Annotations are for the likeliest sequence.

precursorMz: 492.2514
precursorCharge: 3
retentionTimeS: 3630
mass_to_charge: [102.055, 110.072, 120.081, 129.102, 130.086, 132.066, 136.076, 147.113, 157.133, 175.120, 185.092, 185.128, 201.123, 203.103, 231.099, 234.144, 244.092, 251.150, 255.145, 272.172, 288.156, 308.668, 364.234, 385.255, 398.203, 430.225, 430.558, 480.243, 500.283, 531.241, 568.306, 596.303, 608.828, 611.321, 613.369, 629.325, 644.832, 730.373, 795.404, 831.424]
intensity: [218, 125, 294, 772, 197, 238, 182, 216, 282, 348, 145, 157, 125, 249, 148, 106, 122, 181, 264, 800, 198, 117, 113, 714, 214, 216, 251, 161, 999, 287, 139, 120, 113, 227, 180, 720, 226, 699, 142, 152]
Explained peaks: y1 (175.120) | y2 (272.172) | y3 (385.255) | y4 (500.283) | y5 (629.325) | y6 (730.373) | y7 (831.424) | b2 (288.156) | b4 (531.241) | y2-NH3 (255.145) | y5-H2O (611.321) | b3-H2O (398.203) | int TT-H2O (185.092) | int TT (203.103) | int TE (231.099) | int QD (244.092) | immonium E (102.055)
Proposed peptide: TK[+58.0055]QDLTTEDIPR, 0.75

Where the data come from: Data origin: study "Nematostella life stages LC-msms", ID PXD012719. organism=Nematostella vectensis. The protein sample was treated with trypsin for digestion. MS2 spectra: HCD, acquired on Q Exactive.